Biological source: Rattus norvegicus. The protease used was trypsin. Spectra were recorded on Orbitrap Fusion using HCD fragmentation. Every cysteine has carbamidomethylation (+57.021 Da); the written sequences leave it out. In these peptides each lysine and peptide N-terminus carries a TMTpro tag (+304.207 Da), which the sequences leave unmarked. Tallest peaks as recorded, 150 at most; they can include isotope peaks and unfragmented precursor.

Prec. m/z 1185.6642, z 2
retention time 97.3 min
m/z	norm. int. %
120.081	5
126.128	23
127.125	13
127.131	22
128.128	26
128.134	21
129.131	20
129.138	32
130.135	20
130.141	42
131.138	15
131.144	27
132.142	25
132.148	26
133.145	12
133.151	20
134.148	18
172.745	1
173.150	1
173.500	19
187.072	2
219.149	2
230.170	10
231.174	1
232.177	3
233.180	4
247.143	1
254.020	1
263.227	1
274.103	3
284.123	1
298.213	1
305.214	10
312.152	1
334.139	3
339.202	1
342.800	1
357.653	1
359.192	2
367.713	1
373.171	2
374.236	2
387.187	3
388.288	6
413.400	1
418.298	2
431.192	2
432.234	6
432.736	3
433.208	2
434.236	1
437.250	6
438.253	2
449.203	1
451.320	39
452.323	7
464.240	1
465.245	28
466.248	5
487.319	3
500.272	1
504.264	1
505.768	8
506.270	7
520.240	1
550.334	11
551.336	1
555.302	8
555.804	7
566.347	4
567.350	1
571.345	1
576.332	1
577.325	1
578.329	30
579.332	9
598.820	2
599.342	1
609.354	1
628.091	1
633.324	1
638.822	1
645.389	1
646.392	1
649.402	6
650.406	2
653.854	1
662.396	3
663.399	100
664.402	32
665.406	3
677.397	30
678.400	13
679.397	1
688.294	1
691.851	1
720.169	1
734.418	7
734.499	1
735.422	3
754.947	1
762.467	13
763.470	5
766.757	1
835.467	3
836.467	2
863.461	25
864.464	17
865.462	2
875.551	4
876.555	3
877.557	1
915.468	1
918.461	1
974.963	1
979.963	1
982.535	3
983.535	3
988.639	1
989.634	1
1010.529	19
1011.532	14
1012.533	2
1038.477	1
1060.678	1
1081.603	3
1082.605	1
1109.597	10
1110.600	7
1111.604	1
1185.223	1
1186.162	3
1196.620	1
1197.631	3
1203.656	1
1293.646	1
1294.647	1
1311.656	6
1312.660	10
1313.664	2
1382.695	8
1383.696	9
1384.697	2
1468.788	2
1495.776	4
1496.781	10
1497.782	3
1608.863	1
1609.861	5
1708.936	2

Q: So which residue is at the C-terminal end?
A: Lysine, written K.

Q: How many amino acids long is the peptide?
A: It has 16 residues.

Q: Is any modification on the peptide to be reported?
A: No, there is none to report.

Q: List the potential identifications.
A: CLVGEFVSDALLVPDK, probability 99%

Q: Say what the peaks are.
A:
y3: 663.399
reporter: 130.141
y1: 451.320
reporter: 129.138
y3 iso1: 664.402
b2: 578.329
b3: 677.397
b1: 465.245
reporter: 131.144
reporter: 132.148
reporter: 128.128
b5: 863.461
reporter: 132.142
reporter: 126.128
reporter: 127.131
reporter: 128.134
reporter: 129.131
reporter: 130.135
reporter: 133.151
b6: 1010.529
reporter: 134.148
b5 iso1: 864.464
reporter: 131.138
b6 iso1: 1011.532
b3 iso1: 678.400
reporter: 127.125
y4: 762.467
reporter: 133.145
a2: 550.334
b7: 1109.597
tag ion: 305.214
b10 iso1: 1383.696
b2 iso1: 579.332
b10: 1382.695
y1 iso1: 452.323
b7 iso1: 1110.600
b4: 734.418
b9: 1311.656
a1: 437.250
a3: 649.402
imm F: 120.081
b1 iso1: 466.248
y4 iso1: 763.470
y5: 875.551
y2: 566.347
b11: 1495.776
internal SDA: 274.103
a6 iso1: 983.535
a6: 982.535
a5: 835.467
a7: 1081.603
b4 iso1: 735.422
internal SDAL: 387.187
y5 iso1: 876.555
y3 iso2: 665.406
internal GEF: 334.139
a5 iso1: 836.467
b10 iso2: 1384.697
b5 iso2: 865.462
a3 iso1: 650.406
a1 iso1: 438.253
internal VGEF: 433.208
internal VSDA: 373.171
b6 iso2: 1012.533
internal GE: 187.072
internal FV-CO: 219.149
y5 iso2: 877.557
y2 iso1: 567.350
a2 iso1: 551.336
y6: 988.639
b8: 1196.620
b12: 1608.863
internal FVSD: 449.203
b9-H2O iso1: 1294.647
a7 iso1: 1082.605
internal ALL: 298.213
b9-H2O: 1293.646
y3-H2O: 645.389
b3 iso2: 679.397
b7 iso2: 1111.604
y6 iso1: 989.634
internal FV: 247.143

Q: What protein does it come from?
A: Amyloid-beta precursor protein (App, P08592), residues 117 to 132.

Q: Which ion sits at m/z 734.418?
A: For m/z 734.418, the assignment is b4: the first 4 residues (CLVG), charge 1+.

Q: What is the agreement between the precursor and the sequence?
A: With a calculated m/z of 1185.6654, the error comes to -1.0 ppm.

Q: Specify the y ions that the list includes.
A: y1, y2, y3, y4, y5 and y6.